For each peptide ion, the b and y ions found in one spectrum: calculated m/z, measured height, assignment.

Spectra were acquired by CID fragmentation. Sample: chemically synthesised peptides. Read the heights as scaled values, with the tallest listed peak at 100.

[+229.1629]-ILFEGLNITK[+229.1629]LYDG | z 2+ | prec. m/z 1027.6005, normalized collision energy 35
343.254|16.00% <b1>
456.338|23.00% <b2>
576.827|1.00% <y8(2+)>
603.407|18.01% <b3>
732.449|37.99% <b4>
789.471|14.00% <b5>
794.497|27.00% <b10(2+)>
799.935|2.00% <y12(2+)>
824.472|12.00% <y5>
851.039|34.01% <b11(2+)>
856.477|2.00% <y13(2+)>
902.555|18.01% <b6>
925.519|21.00% <y6>
932.571|27.00% <b12(2+)>
990.085|100.00% <b13(2+)>
1016.598|7.00% <b7>
1038.603|6.00% <y7>
1129.682|17.00% <b8>
1152.646|18.99% <y8>
1230.729|8.00% <b9>
1265.730|6.00% <y9>
1322.752|33.01% <y10>
1451.794|17.00% <y11>
1598.863|18.01% <y12>
1711.947|21.00% <y13>

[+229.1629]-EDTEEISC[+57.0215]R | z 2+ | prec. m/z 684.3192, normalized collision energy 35
335.150|4.00% <y2>
359.213|16.00% <b1>
422.182|8.00% <y3>
474.240|100.00% <b2>
535.266|60.99% <y4>
575.287|9.00% <b3>
664.308|36.01% <y5>
704.330|37.01% <b4>
793.351|9.00% <y6>
833.373|83.98% <b5>
894.399|93.99% <y7>
946.457|39.99% <b6>
1009.425|24.00% <y8>
1033.489|18.01% <b7>
1193.519|11.00% <b8>

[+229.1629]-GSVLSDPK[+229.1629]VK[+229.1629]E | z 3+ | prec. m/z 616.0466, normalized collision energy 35
473.292|1.00% <b3>
505.318|1.00% <y2>
529.852|100.00% <y5(2+)>
586.376|2.00% <b4>
788.435|50.00% <b6>

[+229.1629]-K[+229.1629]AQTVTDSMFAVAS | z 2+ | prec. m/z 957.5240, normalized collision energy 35
494.261|1.00% <y5>
587.428|2.00% <b1>
601.861|21.00% <b7(2+)>
645.377|4.00% <b8(2+)>
710.897|15.00% <b9(2+)>
712.333|4.00% <y7>
784.431|38.99% <b10(2+)>
786.524|1.00% <b3>
819.950|100.00% <b11(2+)>
869.484|83.98% <b12(2+)>
887.571|1.00% <b4>
905.003|43.99% <b13(2+)>
986.640|3.00% <b5>
1087.688|1.00% <b6>
1202.714|4.00% <b7>
1420.787|2.00% <b9>

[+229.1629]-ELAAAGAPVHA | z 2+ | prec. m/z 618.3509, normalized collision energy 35
227.114|20.00% <y2>
359.213|4.00% <b1>
423.235|21.00% <y4>
472.297|4.00% <b2>
494.272|4.00% <y5>
543.334|11.00% <b3>
551.294|4.00% <y6>
573.827|100.00% <b10(2+)>
685.408|10.00% <b5>
693.368|2.00% <y8>
742.430|18.01% <b6>
764.405|2.00% <y9>
813.467|72.02% <b7>
877.489|4.00% <y10>
910.520|3.00% <b8>
1009.588|56.98% <b9>

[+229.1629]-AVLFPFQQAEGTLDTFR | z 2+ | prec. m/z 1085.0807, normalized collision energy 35
400.276|23.00% <b2>
423.235|16.00% <y3>
513.360|41.99% <b3>
538.262|2.00% <y4>
633.310|1.00% <y11(2+)>
651.346|1.00% <y5>
660.428|49.00% <b4>
752.394|2.00% <y6>
755.370|3.00% <y13(2+)>
757.481|1.00% <b5>
809.415|20.00% <y7>
828.904|4.00% <y14(2+)>
904.549|5.00% <b6>
938.458|6.00% <y8>
1009.495|9.00% <y9>
1032.608|6.00% <b7>
1137.553|7.00% <y10>
1160.667|6.00% <b8>
1231.704|5.00% <b9>
1265.612|4.00% <y11>
1360.746|14.00% <b10>
1412.680|5.00% <y12>
1417.768|3.00% <b11>
1509.733|100.00% <y13>
1518.815|2.00% <b12>
1631.899|2.00% <b13>
1656.802|31.01% <y14>
1746.926|17.00% <b14>
1769.886|15.00% <y15>
1868.954|6.00% <y16>

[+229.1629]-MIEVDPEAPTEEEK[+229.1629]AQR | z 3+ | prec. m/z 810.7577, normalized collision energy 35
361.211|10.00% <b1>
366.240|7.00% <y4(2+)>
374.215|2.00% <y3>
430.761|5.00% <y5(2+)>
474.295|10.00% <b2>
495.283|4.00% <y6(2+)>
603.337|20.00% <b3>
610.328|2.00% <y8(2+)>
658.854|35.01% <y9(2+)>
694.373|100.00% <y10(2+)>
702.406|10.00% <b4>
731.473|11.00% <y4>
758.894|24.00% <y11(2+)>
817.433|48.00% <b5>
860.515|5.00% <y5>
864.934|2.00% <y13(2+)>
914.485|4.00% <b6>
978.989|3.00% <y15(2+)>
989.558|5.00% <y6>
1029.029|5.00% <b14(2+)>
1035.531|6.00% <y16(2+)>
1043.528|6.00% <b7>
1064.548|3.00% <b15(2+)>
1114.565|6.00% <b8>
1118.600|2.00% <y7>
1219.648|1.00% <y8>
1312.666|2.00% <b10>
1316.701|8.00% <y9>
1387.738|2.00% <y10>
1441.708|3.00% <b11>
1516.781|2.00% <y11>

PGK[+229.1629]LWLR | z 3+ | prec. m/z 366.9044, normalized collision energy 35
155.081|14.00% <b2>
175.119|10.00% <y1>
256.673|75.00% <b3(2+)>
288.203|28.00% <y2>
294.187|2.00% <y4(2+)>
313.215|37.01% <b4(2+)>
406.255|15.00% <b5(2+)>
462.797|9.00% <b6(2+)>
472.816|68.02% <y5(2+)>
474.282|66.99% <y3>
501.327|100.00% <y6(2+)>
512.339|16.00% <b3>
587.366|24.00% <y4>
625.423|3.00% <b4>

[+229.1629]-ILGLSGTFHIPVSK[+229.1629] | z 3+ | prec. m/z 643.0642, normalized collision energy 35
376.276|2.00% <y1>
455.290|1.00% <y6(2+)>
463.308|5.00% <y2>
562.376|1.00% <y3>
578.340|100.00% <b9(2+)>
579.348|14.00% <y8(2+)>
626.444|5.00% <b4>
634.882|31.01% <b10(2+)>
659.429|87.01% <y4>
683.408|1.00% <b11(2+)>
732.942|1.00% <b12(2+)>
772.513|5.00% <y5>
871.545|2.00% <b7>
1018.613|8.00% <b8>
1155.672|1.00% <b9>

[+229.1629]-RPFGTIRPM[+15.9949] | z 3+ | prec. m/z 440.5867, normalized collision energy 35
263.106|2.00% <y2>
344.211|2.00% <b4(2+)>
419.207|100.00% <y3>
529.327|2.00% <b7(2+)>
577.853|1.00% <b8(2+)>

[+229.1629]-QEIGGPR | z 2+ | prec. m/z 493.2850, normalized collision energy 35
175.119|20.00% <y1>
272.172|8.00% <y2>
329.193|5.00% <y3>
358.229|21.00% <b1>
386.215|16.00% <y4>
487.271|100.00% <b2>
499.299|45.00% <y5>
600.355|35.01% <b3>
628.341|20.00% <y6>
657.377|33.01% <b4>
714.398|54.98% <b5>
811.451|27.00% <b6>

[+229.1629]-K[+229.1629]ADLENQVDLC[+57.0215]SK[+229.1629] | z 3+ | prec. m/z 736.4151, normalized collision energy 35
294.218|2.00% <b1(2+)>
312.173|3.00% <y3(2+)>
329.736|1.00% <b2(2+)>
376.276|10.00% <y1>
387.250|50.98% <b3(2+)>
443.792|5.00% <b4(2+)>
463.308|26.00% <y2>
508.313|12.00% <b5(2+)>
565.335|27.00% <b6(2+)>
587.428|3.00% <b1>
623.338|36.01% <y3>
629.364|100.00% <b7(2+)>
658.465|7.00% <b2>
661.335|2.00% <y9(2+)>
678.898|66.02% <b8(2+)>
773.492|9.00% <b3>
792.953|36.01% <b10(2+)>
851.449|56.01% <y5>
872.969|15.00% <b11(2+)>
886.576|3.00% <b4>
916.485|5.00% <b12(2+)>
950.518|17.00% <y6>
1015.619|8.00% <b5>
1078.576|3.00% <y7>
1129.662|4.00% <b6>
1192.619|4.00% <y8>
1257.720|2.00% <b7>
1434.746|6.00% <y10>